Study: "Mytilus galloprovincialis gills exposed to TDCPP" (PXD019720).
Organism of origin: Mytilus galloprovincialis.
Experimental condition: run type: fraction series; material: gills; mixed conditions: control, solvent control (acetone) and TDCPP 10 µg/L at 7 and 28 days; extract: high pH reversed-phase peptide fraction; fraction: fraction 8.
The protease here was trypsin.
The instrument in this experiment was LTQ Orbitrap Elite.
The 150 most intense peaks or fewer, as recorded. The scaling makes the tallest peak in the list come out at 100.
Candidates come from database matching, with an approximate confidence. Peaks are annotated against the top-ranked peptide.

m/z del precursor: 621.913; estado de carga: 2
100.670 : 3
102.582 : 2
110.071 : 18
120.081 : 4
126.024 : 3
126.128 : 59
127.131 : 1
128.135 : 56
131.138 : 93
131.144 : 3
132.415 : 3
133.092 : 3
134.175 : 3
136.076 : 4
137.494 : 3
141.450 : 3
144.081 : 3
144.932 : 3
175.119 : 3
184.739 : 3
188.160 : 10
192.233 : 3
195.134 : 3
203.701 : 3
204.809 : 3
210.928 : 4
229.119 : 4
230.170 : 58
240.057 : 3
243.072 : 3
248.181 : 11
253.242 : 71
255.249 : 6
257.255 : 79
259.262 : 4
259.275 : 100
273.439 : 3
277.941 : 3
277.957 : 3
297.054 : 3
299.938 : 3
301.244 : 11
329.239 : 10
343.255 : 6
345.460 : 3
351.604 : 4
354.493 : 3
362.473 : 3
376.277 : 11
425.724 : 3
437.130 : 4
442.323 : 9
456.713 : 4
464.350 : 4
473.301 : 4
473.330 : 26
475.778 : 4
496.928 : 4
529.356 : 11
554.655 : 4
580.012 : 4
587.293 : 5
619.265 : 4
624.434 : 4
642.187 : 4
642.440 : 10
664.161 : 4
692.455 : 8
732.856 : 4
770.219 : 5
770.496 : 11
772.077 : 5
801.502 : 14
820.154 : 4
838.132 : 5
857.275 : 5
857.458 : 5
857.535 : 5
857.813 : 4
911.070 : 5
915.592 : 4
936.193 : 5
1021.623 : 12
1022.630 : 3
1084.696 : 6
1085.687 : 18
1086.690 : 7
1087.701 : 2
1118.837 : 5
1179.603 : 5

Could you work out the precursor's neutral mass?
In daltons, 1241.811, from (m/z − 1.00728) × 2.

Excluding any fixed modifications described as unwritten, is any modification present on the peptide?
Yes. To be listed: a TMT 6/10/11-plex tag on the N-terminus and a TMT 6/10/11-plex tag on K7.

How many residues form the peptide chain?
7 residues.

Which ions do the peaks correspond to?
{"376.277": "y1+ +K[TMT6plex]", "473.330": "y2+ +P", "801.502": "y5+ +SLQ", "329.239": "b1+ +[TMT6plex]-V", "442.323": "b2+ +I", "529.356": "b3+ +S", "642.440": "b4+ +L", "770.496": "b5+ +Q", "624.434": "b4-H2O+", "301.244": "a1+", "230.170": "intact tag", "126.128": "reporter", "127.131": "reporter", "128.135": "reporter", "131.138": "reporter", "131.144": "reporter"}

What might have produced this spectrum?
[TMT6plex]-VISLQPK[TMT6plex] 95%

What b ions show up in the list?
b1, b2, b3, b4 and b5.

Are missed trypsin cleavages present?
No, none.